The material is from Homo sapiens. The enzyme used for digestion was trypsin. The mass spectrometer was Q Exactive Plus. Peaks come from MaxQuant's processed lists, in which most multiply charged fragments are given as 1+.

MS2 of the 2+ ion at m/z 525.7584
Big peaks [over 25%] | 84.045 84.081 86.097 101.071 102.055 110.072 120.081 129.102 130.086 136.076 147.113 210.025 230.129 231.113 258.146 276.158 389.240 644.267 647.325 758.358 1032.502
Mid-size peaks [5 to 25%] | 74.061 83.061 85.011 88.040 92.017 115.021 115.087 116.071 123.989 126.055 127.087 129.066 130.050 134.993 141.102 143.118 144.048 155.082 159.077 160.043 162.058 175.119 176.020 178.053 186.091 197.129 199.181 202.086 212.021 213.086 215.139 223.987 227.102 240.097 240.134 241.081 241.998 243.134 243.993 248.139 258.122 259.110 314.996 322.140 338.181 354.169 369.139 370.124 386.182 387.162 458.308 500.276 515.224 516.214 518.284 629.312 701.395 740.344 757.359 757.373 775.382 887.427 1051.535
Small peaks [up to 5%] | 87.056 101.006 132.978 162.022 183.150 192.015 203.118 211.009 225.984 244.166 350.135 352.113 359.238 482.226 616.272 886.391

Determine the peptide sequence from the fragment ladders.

Precursor record: m/z 525.7584 | charge 2+ | neutral mass 1049.502 Da.

y ions: C-terminus first, starting mass water plus a proton (19.018):
y1 147.113: +128.095 = K
y2 276.158: +129.045 = E
y3 389.240: +113.082 = L/I
y4 518.284: +129.044 = E
y5 647.325: +129.041 = E
y6 775.382: +128.057 = Q
What remains between the final y ion and the whole peptide (MH+)? 275.13 = tentatively F + Q, or K + M(+15.99), order unknown

Combined: [gap 275.13]QEELEK. These steps give only the mass of each gap. Any L could be I.

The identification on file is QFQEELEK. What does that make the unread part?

QF weighs 275.127, for the gap of 275.13.
The whole peptide comes to 1049.503 Da, against 1049.502 measured.

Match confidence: 0.99
Peak identities:
84.045,imm(E-H2O)
84.081,imm(K-NH3)
86.097,imm(L/I)
101.071,a1
102.055,imm(E)
120.081,imm(F)
129.102,y1-H2O
130.086,y1-NH3
147.113,y1
248.139,a2
258.122,b2-H2O
258.146,y2-H2O
259.110,b2-NH3
276.158,y2
386.182,b3-H2O
389.240,y3
500.276,y4-H2O
515.224,b4-H2O
516.214,b4-NH3
518.284,y4
629.312,y5-H2O
644.267,b5-H2O
647.325,y5
757.359,b6-H2O
757.373,y6-H2O
758.358,y6-NH3
775.382,y6
886.391,b7-H2O